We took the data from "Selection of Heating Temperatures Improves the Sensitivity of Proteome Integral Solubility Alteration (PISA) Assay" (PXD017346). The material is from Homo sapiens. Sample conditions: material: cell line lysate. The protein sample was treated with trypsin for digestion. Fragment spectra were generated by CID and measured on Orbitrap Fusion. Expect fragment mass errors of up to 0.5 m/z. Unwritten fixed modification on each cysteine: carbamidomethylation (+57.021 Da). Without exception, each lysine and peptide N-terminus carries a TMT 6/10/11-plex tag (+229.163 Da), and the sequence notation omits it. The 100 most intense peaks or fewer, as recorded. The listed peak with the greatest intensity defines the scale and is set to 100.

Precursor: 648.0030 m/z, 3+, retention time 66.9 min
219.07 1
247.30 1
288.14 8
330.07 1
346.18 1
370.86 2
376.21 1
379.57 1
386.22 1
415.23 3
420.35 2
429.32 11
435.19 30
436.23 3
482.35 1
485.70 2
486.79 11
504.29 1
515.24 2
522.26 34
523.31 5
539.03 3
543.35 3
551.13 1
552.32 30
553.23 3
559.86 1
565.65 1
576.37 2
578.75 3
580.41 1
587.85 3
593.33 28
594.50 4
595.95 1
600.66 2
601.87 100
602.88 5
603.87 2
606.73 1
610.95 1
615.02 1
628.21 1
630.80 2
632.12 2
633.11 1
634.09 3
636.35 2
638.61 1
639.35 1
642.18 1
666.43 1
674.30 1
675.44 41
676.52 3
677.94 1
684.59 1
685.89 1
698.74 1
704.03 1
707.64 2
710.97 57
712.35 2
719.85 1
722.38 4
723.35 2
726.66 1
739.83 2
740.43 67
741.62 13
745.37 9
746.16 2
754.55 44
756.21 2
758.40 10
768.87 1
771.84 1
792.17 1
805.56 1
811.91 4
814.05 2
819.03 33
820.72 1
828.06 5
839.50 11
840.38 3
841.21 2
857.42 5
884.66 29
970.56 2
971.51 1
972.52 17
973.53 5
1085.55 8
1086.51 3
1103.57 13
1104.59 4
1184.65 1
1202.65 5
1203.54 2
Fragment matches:
m/z 288.14: y2
m/z 370.86: y6 2+
m/z 420.35: y7 2+
m/z 429.32: b6 2+
m/z 435.19: y3
m/z 436.23: y3 13C
m/z 485.70: y8 2+
m/z 486.79: b7 2+
m/z 522.26: y4
m/z 523.31: y4 13C
m/z 552.32: b8 2+
m/z 576.37: y5-NH3
m/z 593.33: y5
m/z 594.50: y5 13C
m/z 601.87: b9 2+
m/z 675.44: b10 2+
m/z 710.97: b11 2+
m/z 722.38: y6-H2O
m/z 740.43: y6
m/z 741.62: y6 13C
m/z 745.37: b12-H2O 2+
m/z 754.55: b12 2+
m/z 758.40: b5
m/z 819.03: b13-H2O 2+
m/z 828.06: b13 2+
m/z 839.50: y7
m/z 857.42: b6
m/z 884.66: b14 2+
m/z 970.56: y8
m/z 971.51: y8 13C
m/z 972.52: b7
m/z 973.53: b7 13C
m/z 1103.57: b8
m/z 1104.59: b8 13C
m/z 1202.65: b9
m/z 1203.54: b9 13C
Rank 1: GVEQDVDMVFASFIR (0.99)
Modifications: only the fixed ones
Precursor mass error: +0.1 ppm
Backbone bonds with an ion: 10 of 14
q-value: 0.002
Source protein: Pyruvate kinase PKM (PKM, P14618)
Species: Homo sapiens
Cleavage: one end was not made by the enzyme